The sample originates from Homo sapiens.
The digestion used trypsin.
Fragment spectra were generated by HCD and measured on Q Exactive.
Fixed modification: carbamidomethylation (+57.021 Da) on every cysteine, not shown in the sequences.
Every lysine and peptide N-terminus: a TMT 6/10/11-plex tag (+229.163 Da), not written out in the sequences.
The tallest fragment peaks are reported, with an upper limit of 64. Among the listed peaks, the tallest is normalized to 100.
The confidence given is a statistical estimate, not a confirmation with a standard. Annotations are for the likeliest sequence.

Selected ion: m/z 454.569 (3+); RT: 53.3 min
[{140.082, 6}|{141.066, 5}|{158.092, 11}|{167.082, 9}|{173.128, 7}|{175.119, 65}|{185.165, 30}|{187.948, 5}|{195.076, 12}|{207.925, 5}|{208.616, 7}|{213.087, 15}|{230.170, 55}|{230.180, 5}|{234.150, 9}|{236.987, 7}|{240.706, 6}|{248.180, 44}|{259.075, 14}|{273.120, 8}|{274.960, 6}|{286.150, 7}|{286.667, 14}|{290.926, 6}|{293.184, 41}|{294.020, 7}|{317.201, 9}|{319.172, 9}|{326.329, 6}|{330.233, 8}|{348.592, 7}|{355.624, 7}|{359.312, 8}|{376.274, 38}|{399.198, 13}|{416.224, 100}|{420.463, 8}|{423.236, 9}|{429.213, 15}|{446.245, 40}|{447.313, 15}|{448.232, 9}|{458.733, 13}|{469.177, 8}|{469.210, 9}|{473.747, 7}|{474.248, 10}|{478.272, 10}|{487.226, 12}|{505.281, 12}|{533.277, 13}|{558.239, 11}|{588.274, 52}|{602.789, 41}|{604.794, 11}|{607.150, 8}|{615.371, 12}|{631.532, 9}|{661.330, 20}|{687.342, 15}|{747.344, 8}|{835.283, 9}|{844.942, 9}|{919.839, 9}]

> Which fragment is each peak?
y1: 175.119
y3: 319.172
y4: 416.224
y4++: 208.616
y5++: 286.667
y8++: 458.733
b1: 317.201
b2: 446.245
b3: 533.277
b4: 661.330
b6++: 473.747
y1-NH3: 158.092
y4-NH3: 399.198
a3: 505.281
intact tag: 230.170

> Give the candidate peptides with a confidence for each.
SESQERPGSR (0.99)

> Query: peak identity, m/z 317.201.
The ion observed at m/z 317.201 is b1. It represents the first residue (S), charge 1+.

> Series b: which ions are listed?
b1, b2, b3, b4 and b6.

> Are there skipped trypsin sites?
No site was missed.